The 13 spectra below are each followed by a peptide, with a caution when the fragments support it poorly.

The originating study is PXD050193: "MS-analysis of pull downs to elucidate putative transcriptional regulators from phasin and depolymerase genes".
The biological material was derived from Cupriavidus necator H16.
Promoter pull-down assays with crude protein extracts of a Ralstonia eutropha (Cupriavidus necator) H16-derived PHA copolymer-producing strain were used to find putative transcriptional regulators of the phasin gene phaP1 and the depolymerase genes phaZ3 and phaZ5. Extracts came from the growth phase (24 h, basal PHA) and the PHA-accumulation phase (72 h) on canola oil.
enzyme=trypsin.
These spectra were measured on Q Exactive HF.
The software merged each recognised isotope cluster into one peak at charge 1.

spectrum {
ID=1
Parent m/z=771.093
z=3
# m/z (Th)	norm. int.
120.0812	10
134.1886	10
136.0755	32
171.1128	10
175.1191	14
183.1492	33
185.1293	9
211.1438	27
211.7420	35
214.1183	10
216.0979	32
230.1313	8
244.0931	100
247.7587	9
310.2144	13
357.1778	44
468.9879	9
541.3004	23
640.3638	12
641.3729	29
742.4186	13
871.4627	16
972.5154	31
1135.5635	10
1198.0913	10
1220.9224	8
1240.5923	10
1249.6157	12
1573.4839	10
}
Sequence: [Carbamidomethyl]-GEIIAVLPIVNYTETPQAGLR
Confidence: moderate
Other possibilities: -
Neutral mass: 2310.257 Da
What each peak is: 244.0931 -> b2, 357.1778 -> b3, 183.1492 -> LP-CO internal, 136.0755 -> imm. Y, 216.0979 -> a2, 972.5154 -> y9, 641.3729 -> y6, 211.1438 -> LP internal, 541.3004 -> b5, 871.4627 -> y8, 175.1191 -> y1, 310.2144 -> VLP internal, 742.4186 -> y7, 640.3638 -> b6, 1249.6157 -> y11, 214.1183 -> VN internal, 171.1128 -> AV internal, 1135.5635 -> y10, 185.1293 -> IA internal

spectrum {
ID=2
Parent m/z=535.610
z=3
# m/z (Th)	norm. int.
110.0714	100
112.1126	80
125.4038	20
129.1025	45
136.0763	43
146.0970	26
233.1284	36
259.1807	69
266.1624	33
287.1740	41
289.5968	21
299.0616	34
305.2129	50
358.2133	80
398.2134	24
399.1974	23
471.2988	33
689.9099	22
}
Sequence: [Delta:H(2)C(2)]-FLALM[Oxidation]PYTDLHKN
Confidence: weak
Other possibilities: -
Neutral mass: 1603.808 Da
What each peak is: 110.0714 -> imm. H, 358.2133 -> b3, 259.1807 -> a2, 136.0763 -> imm. Y, 287.1740 -> b2, 266.1624 -> HK internal, 471.2988 -> b4, 146.0970 -> a1, 398.2134 -> y3

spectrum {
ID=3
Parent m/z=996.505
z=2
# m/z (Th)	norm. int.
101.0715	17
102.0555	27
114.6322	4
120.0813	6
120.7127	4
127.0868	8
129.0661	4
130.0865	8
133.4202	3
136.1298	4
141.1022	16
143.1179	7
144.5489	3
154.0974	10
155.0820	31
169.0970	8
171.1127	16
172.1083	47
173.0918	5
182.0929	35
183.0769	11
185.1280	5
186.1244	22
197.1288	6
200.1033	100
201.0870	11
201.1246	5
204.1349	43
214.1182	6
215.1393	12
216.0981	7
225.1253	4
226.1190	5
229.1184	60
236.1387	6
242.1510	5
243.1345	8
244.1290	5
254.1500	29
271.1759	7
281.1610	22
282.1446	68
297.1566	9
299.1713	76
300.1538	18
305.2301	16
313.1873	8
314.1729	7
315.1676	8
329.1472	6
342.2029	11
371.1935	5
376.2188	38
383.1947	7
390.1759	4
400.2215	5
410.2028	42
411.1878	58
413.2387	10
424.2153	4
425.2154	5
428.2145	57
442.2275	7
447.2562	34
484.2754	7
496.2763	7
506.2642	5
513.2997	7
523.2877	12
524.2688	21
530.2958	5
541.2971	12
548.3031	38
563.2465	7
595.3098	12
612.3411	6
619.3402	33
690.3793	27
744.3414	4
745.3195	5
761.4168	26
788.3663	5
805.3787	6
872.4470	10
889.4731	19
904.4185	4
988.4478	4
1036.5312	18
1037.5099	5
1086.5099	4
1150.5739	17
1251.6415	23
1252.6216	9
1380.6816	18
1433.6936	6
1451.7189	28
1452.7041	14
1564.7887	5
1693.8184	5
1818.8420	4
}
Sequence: unassigned
Neutral mass: 1990.995 Da

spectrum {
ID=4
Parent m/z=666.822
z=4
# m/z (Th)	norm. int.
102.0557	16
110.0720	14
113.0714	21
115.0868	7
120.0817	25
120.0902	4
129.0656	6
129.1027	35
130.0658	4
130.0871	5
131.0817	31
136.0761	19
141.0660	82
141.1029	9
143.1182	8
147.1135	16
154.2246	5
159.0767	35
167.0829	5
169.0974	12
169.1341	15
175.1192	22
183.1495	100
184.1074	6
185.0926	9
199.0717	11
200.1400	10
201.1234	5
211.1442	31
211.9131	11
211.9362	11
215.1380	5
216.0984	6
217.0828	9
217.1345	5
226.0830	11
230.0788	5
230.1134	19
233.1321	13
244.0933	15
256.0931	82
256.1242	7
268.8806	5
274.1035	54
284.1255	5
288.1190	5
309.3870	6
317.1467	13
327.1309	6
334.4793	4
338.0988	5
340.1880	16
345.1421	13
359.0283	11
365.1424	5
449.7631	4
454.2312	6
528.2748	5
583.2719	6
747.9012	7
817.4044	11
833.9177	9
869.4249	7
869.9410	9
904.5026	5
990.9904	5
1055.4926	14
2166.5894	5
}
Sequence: GTDAPIENEAGN[Deamidated]GLKNDRYTVAMAR
Confidence: strong
Other possibilities: -
Elemental formula: C110H178N34O41S | Neutral mass: 2663.259 Da | Stretches of unproven order: G1-T2, P5-I6, N8-E9, G11-N12, G13-A24
What each peak is: 256.0931 -> b3-H2O, 141.0660 -> b2-H2O, 274.1035 -> b3, 159.0767 -> b2, 131.0817 -> a2, 175.1192 -> y1, 136.0761 -> imm. Y, 102.0557 -> imm. E, 340.1880 -> PIE internal, 244.0933 -> AGN[Deamidated] internal, 1055.4926 -> y19^2+, 345.1421 -> b4, 317.1467 -> a4, 833.9177 -> y15^2+, 747.9012 -> y13^2+, 869.4249 -> y16^2+, 583.2719 -> PIENE internal, 327.1309 -> b4-H2O, 454.2312 -> PIEN internal, 284.1255 -> DAP internal, 990.9904 -> y18^2+, 288.1190 -> TDA internal, 230.0788 -> GN[Deamidated]G internal

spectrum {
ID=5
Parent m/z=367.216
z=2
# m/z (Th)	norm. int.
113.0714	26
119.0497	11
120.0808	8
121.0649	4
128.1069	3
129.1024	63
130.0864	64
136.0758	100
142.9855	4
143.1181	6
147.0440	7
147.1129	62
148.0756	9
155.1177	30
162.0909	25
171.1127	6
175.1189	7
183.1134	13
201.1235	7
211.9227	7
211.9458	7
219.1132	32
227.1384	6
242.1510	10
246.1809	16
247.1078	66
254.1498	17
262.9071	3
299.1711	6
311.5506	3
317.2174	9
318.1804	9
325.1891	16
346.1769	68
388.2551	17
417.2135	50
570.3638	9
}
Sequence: [Delta:H(2)C(2)]-YGVAAVK
Confidence: moderate
Other possibilities: -
Neutral mass: 732.417 Da
What each peak is: 136.0758 -> imm. Y, 346.1769 -> b3, 247.1078 -> b2, 130.0864 -> y1-NH3, 129.1024 -> y1-H2O, 147.1129 -> y1, 417.2135 -> b4, 219.1132 -> a2, 162.0909 -> a1, 388.2551 -> y4, 246.1809 -> y2, 242.1510 -> VAA internal, 318.1804 -> a3, 317.2174 -> y3, 299.1711 -> GVAA internal, 171.1127 -> VA internal, 143.1181 -> VA-CO internal

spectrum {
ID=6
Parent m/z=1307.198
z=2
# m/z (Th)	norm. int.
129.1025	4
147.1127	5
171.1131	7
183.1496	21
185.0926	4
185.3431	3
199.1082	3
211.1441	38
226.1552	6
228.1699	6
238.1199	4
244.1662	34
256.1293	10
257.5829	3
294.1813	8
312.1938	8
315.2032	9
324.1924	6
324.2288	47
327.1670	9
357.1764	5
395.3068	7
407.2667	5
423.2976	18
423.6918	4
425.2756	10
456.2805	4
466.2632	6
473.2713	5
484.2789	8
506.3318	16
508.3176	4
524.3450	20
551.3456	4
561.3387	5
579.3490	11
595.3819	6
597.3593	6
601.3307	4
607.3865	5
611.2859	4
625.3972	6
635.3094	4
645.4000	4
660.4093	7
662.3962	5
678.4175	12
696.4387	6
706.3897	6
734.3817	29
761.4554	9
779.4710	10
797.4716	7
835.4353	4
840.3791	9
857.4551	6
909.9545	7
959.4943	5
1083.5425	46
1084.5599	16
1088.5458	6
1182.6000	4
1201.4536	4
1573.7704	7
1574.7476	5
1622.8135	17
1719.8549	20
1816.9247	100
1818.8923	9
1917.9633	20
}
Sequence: ATTPLLVTPPGGPTQVPEGAQQSAAPK
Confidence: very strong
Other possibilities: -
Elemental formula: C115H189N31O38 | Neutral mass: 2612.381 Da | Stretches of unproven order: A1-L5, G11-Q15, P17-E18, G19-Q21, S23-A24
What each peak is: 1816.9247 -> y19, 324.2288 -> PLL internal, 1083.5425 -> y11, 211.1441 -> PL internal, 244.1662 -> y2, 183.1496 -> PL-CO internal, 1917.9633 -> y20, 1719.8549 -> y18, 524.3450 -> PLLVT internal, 423.2976 -> PLLV internal, 1622.8135 -> y17, 678.4175 -> b7-H2O, 579.3490 -> b6-H2O, 779.4710 -> b8-H2O, 256.1293 -> b3-H2O, 425.2756 -> TPLL internal, 315.2032 -> y3, 327.1670 -> PTQ internal, 294.1813 -> TPL-H2O internal, 312.1938 -> TPL internal, 484.2789 -> b5, 171.1131 -> TP-CO internal, 797.4716 -> b8, 466.2632 -> b5-H2O, 597.3593 -> b6, 226.1552 -> y2-H2O, 857.4551 -> y9, 696.4387 -> b7, 147.1127 -> y1, 473.2713 -> y5, 959.4943 -> y20^2+, 129.1025 -> y1-H2O, 456.2805 -> a5, 1182.6000 -> y12, 601.3307 -> y6, 199.1082 -> TP internal

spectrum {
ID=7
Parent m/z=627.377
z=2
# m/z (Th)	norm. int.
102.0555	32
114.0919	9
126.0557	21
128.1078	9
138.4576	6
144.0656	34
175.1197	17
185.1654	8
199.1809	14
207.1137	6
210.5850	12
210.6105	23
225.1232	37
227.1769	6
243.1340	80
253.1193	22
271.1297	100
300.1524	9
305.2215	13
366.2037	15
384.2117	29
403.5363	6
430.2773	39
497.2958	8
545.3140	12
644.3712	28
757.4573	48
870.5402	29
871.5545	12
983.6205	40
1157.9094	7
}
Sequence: [Acetyl]-EVLLLVDALAR
Confidence: moderate
Other possibilities: -
Neutral mass: 1252.739 Da
What each peak is: 271.1297 -> b2, 243.1340 -> a2, 757.4573 -> y7, 983.6205 -> y9, 430.2773 -> y4, 144.0656 -> a1, 102.0555 -> imm. E, 384.2117 -> b3, 870.5402 -> y8, 644.3712 -> y6, 253.1193 -> b2-H2O, 175.1197 -> y1, 366.2037 -> b3-H2O, 199.1809 -> LL-CO internal, 545.3140 -> y5, 497.2958 -> b4, 227.1769 -> LL internal

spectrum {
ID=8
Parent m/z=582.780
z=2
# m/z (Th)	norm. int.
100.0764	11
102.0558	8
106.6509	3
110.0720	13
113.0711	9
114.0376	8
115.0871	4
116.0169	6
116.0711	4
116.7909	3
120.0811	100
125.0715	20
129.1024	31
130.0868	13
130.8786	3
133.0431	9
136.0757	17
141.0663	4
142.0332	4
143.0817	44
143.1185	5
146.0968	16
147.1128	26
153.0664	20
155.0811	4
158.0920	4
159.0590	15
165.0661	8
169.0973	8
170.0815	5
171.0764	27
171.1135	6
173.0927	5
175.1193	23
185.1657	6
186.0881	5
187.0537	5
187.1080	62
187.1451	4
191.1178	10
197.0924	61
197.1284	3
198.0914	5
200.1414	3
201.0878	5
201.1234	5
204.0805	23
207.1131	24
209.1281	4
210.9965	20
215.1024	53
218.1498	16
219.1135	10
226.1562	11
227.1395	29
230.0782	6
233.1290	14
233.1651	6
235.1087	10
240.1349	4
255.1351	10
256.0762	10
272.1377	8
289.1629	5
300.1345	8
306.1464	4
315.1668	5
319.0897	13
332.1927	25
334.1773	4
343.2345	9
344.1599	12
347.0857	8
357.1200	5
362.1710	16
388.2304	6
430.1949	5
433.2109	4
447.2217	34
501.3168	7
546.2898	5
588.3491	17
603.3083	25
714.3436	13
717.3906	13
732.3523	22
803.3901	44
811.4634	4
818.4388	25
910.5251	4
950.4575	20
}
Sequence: [Delta:H(2)C(2)]-TSFAEGVDNAK
Confidence: strong
Other possibilities: -
Neutral mass: 1163.545 Da | Stretches of unproven order: T1-S2
What each peak is: 120.0811 -> imm. F, 187.1080 -> a2, 197.0924 -> b2-H2O, 215.1024 -> b2, 803.3901 -> y8, 447.2217 -> y4, 129.1024 -> y1-H2O, 147.1128 -> y1, 603.3083 -> y6, 332.1927 -> y3, 207.1131 -> SF-CO internal, 732.3523 -> y7, 950.4575 -> y9, 218.1498 -> y2, 362.1710 -> b3, 130.0868 -> y1-NH3, 714.3436 -> y7-H2O, 344.1599 -> b3-H2O, 100.0764 -> a1, 235.1087 -> SF internal, 191.1178 -> FA-CO internal, 219.1135 -> FA internal, 102.0558 -> imm. E, 230.0782 -> DN internal, 201.0878 -> AE internal, 186.0881 -> NA internal, 201.1234 -> y2-NH3, 173.0927 -> AE-CO internal, 430.1949 -> y4-NH3, 546.2898 -> y5, 315.1668 -> y3-NH3, 334.1773 -> a3, 158.0920 -> NA-CO internal, 306.1464 -> SFA internal, 433.2109 -> b4, 200.1414 -> y2-H2O

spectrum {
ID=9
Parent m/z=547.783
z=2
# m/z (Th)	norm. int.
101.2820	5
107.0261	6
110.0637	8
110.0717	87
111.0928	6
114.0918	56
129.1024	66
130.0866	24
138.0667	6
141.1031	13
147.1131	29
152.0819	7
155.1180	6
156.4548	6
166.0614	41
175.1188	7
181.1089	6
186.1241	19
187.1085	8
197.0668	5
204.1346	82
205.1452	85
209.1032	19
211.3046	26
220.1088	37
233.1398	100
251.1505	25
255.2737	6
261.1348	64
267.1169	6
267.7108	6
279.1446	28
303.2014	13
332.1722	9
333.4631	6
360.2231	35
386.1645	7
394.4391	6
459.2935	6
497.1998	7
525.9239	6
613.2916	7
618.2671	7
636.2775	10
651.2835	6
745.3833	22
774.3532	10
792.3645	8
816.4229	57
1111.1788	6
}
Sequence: [Acetyl]-VHAGDNVGVGK
Confidence: strong
Other possibilities: -
Elemental formula: C46H75N15O16 | Neutral mass: 1093.551 Da | Stretches of unproven order: V1-H2, G4-N6
What each peak is: 110.0717 -> imm. H, 204.1346 -> y2, 129.1024 -> y1-H2O, 261.1348 -> b2-H2O, 816.4229 -> y9, 114.0918 -> a1, 360.2231 -> y4, 147.1131 -> y1, 279.1446 -> b2, 251.1505 -> a2, 130.0866 -> y1-NH3, 745.3833 -> y8, 209.1032 -> HA internal, 186.1241 -> y2-H2O, 303.2014 -> y3, 774.3532 -> b8-H2O, 636.2775 -> b6, 332.1722 -> b3-H2O, 187.1085 -> y2-NH3, 792.3645 -> b8, 618.2671 -> b6-H2O, 386.1645 -> GDNV internal, 181.1089 -> HA-CO internal, 459.2935 -> y5

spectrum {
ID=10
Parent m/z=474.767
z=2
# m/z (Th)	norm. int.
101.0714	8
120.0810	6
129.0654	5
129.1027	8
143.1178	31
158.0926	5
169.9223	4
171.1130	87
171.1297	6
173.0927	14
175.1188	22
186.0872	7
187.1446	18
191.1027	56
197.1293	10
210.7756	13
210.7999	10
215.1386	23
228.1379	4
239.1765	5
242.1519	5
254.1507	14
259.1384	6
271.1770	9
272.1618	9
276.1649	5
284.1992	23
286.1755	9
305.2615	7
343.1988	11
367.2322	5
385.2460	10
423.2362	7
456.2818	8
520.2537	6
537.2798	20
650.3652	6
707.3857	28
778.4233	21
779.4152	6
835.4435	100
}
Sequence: IGAGLNFTR
Confidence: very strong
Other possibilities: -
Elemental formula: C42H69N13O12 | Neutral mass: 947.519 Da | Stretches of unproven order: none
What each peak is: 835.4435 -> y8, 171.1130 -> b2, 143.1178 -> a2, 707.3857 -> y6, 175.1188 -> y1, 778.4233 -> y7, 537.2798 -> y4, 101.0714 -> GA-CO internal, 186.0872 -> GAG internal, 423.2362 -> y3, 259.1384 -> y2-NH3, 520.2537 -> y4-NH3, 120.0810 -> imm. F, 650.3652 -> y5, 158.0926 -> y1-NH3, 242.1519 -> b3, 276.1649 -> y2, 129.0654 -> GA internal

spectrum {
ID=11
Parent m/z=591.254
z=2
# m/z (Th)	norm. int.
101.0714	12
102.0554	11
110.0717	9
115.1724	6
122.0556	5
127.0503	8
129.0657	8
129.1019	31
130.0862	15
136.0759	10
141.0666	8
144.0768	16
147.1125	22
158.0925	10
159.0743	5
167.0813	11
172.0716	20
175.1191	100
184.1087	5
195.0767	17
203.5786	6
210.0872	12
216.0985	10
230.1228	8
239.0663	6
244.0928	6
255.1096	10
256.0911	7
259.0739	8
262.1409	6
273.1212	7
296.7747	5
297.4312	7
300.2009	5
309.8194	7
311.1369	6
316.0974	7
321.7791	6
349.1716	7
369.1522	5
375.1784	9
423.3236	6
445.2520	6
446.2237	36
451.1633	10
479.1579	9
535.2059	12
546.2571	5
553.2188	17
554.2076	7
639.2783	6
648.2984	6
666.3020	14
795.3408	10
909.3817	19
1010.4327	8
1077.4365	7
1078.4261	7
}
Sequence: NGTNELC[Carbamidomethyl]W[Dioxidation]R
Confidence: strong
Other possibilities: -
Elemental formula: C47H72N16O18S | Neutral mass: 1180.493 Da | Stretches of unproven order: N1-G2, C7-W8
What each peak is: 175.1191 -> y1, 172.0716 -> b2, 909.3817 -> y6, 553.2188 -> y3, 144.0768 -> a2, 666.3020 -> y4, 535.2059 -> y3-H2O, 102.0554 -> imm. E, 255.1096 -> b3-H2O, 158.0925 -> y1-NH3, 795.3408 -> y5, 375.1784 -> y2-H2O, 1010.4327 -> y7, 273.1212 -> b3, 256.0911 -> b3-NH3, 369.1522 -> b4-H2O

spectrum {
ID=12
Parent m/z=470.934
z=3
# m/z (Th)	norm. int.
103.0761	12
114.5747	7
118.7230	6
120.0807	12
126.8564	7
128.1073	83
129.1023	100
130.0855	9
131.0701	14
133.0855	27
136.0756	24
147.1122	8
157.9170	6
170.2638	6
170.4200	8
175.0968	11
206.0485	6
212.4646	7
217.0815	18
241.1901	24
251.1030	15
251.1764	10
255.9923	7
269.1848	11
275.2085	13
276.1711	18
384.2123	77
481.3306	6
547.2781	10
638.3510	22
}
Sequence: [Acetyl]-IIDYIISEFKK
Confidence: strong
Other possibilities: -
Elemental formula: C68H107N13O19 | Neutral mass: 1409.780 Da | Stretches of unproven order: I1-I2, S7-F9
What each peak is: 129.1023 -> y1-H2O, 128.1073 -> a1, 384.2123 -> b3, 136.0756 -> imm. Y, 241.1901 -> a2, 638.3510 -> y5, 276.1711 -> FK internal, 217.0815 -> SE internal, 275.2085 -> y2, 120.0807 -> imm. F, 269.1848 -> b2, 547.2781 -> b4, 251.1764 -> b2-H2O, 130.0855 -> y1-NH3, 147.1122 -> y1

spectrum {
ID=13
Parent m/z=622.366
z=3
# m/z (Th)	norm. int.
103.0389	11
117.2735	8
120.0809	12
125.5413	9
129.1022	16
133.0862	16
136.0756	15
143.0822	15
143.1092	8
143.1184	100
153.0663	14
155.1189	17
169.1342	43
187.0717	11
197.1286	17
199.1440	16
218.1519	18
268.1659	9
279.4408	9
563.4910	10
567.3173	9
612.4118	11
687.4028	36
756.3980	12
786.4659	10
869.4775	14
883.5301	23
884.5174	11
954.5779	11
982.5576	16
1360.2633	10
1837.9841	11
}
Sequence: [Carbamidomethyl]-ISNIRDLLPVLEQVAK
Confidence: very weak
Other possibilities: -
Neutral mass: 1864.076 Da
What each peak is: 143.1184 -> a1, 169.1342 -> PV-CO internal, 687.4028 -> y6, 883.5301 -> y8, 218.1519 -> y2, 197.1286 -> PV internal, 129.1022 -> y1-H2O, 982.5576 -> b8, 869.4775 -> b7, 756.3980 -> b6, 786.4659 -> y7